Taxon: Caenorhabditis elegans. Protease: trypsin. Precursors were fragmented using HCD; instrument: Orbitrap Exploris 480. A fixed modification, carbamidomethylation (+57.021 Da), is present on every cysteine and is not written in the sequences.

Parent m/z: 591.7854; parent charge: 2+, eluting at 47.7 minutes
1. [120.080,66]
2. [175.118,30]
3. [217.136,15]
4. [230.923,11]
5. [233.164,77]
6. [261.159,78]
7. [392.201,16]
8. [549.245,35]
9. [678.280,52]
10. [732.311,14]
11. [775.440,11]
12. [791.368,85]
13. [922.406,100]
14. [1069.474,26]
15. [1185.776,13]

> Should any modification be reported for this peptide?
Negative.

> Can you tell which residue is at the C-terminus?
Arginine, symbol R.

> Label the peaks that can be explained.
y7 at 922.41, y6 at 791.37, b2 at 261.16, a2 at 233.16, imm. F at 120.08, y5 at 678.28, y4 at 549.25, y1 at 175.12, y8 at 1069.47, b3 at 392.20

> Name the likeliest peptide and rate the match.
LFMLEMQDR (confidence 0.99)